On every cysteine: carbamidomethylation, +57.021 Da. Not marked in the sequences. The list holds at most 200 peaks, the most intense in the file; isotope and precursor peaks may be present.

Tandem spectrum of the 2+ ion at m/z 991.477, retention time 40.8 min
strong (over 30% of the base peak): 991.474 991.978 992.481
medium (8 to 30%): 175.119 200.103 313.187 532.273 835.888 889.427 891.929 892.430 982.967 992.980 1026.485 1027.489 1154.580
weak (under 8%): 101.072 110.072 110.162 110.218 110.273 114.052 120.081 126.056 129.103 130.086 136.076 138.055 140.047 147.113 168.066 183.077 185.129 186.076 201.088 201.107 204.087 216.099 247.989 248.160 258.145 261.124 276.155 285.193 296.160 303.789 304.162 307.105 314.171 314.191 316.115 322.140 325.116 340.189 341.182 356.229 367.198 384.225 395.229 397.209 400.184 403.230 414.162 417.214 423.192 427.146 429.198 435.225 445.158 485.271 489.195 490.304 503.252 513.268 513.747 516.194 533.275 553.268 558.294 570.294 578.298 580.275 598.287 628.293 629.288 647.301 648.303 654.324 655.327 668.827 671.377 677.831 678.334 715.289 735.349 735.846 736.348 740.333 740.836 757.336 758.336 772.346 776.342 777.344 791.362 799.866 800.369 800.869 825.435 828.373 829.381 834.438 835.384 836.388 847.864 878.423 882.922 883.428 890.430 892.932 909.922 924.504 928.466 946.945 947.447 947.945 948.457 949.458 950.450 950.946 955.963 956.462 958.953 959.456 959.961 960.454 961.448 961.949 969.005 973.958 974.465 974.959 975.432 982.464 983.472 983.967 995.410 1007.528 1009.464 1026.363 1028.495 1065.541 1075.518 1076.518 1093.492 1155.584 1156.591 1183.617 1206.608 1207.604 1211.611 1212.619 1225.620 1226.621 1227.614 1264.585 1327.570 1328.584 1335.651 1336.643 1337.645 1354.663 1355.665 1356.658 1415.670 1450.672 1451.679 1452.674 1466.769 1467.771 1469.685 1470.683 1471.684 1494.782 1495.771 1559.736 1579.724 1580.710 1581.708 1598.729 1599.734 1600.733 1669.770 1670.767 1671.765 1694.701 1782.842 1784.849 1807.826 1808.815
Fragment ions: y1 +R 175.119; y2 +E 304.162; y3 +V 403.230; y4 +E 532.273; y5 +D 647.301; y6 +E 776.342; y7 +L 889.427; y8 +H 1026.485; y8^2 513.747; y9 +K 1154.580; y10 +A 1225.620; y11 +E 1354.663; y11^2 677.831; y12 +D 1469.685; y12^2 735.349; y13 +E 1598.729; y13^2 799.866; y14 +A 1669.770; y14^2 835.384; y15 +I 1782.842; y15^2 891.929; y16^2 +Q 955.963; b2 +AQ 200.103; b3 +I 313.187; b4 +A 384.225; b5 +E 513.268; b6 +D 628.293; b7 +E 757.336; b8 +A 828.373; b9 +K 956.462; b11 +HL 1206.608; b12 +E 1335.651; b13 +D 1450.672; b14 +E 1579.724; b16 +VE 1807.826; y5-H2O 629.288; y8-NH3 1009.464; y11-H2O 1336.643; y11-H2O^2 668.827; y13-H2O 1580.710; y13-NH3^2 791.362; y15-H2O^2 882.922; y16-H2O^2 946.945; b2-NH3 183.077; b3-NH3 296.160; b4-NH3 367.198; b10-H2O 1075.518; a3 285.193; a4 356.229; a5 485.271; precursor-H2O^2 982.464; precursor-NH3^2 982.967; precursor^2 991.474; internal IA 185.129; internal AE 201.088; internal IAE 314.171; internal AED 316.115; internal IAED 429.198; internal AEDE 445.158; imm Q 101.072; imm H 110.072; b2 iso1 201.107; b3 iso1 314.191; y4 iso1 533.275; y5 iso1 648.303; y11^2 iso1 678.334; y12^2 iso1 735.846; y12^2 iso2 736.348; b7 iso1 758.336; y6 iso1 777.344; y13^2 iso1 800.369; y13^2 iso2 800.869; b8 iso1 829.381; y14^2 iso1 835.888; y14^2 iso2 836.388; y15-H2O^2 iso1 883.428; y7 iso1 890.430; y15^2 iso1 892.430; y15^2 iso2 892.932; y16-H2O^2 iso1 947.447; y16-H2O^2 iso2 947.945; precursor-NH3^2 iso1 983.472; precursor-NH3^2 iso2 983.967; precursor^2 iso1 991.978; precursor^2 iso2 992.481; precursor^2 iso3 992.980; y8 iso1 1027.489; y8 iso2 1028.495; b10-H2O iso1 1076.518; y9 iso1 1155.584; y9 iso2 1156.591; b11 iso1 1207.604; y10 iso1 1226.621; y10 iso2 1227.614; y11-H2O iso1 1337.645; y11 iso1 1355.665; y11 iso2 1356.658; b13 iso1 1451.679; b13 iso2 1452.674; y12 iso1 1470.683; y12 iso2 1471.684; y13-H2O iso1 1581.708; y13 iso1 1599.734; y13 iso2 1600.733; y14 iso1 1670.767; y14 iso2 1671.765; b16 iso1 1808.815
Peptide matches:
1. AQIAEDEAKHLEDEVER (99%)
Modified residues: none
Chemical formula: C82H132N24O33
Monoisotopic mass: 1980.9389 Da
Explained intensity: 81%
Backbone bonds with an ion: 16 of 16
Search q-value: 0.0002
Neutral mass: 1980.939 Da
Residues the ladder does not order: none

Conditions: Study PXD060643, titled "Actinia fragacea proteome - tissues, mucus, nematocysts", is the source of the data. Taxon: Actinia fragacea. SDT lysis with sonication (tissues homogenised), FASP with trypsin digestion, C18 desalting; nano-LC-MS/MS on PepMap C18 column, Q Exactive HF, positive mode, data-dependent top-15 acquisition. Recorded for this sample: extract: SDT buffer protein extract, trypsin digest. Cleavage enzyme: trypsin. Note that the data were acquired on Q Exactive HF with HCD fragmentation.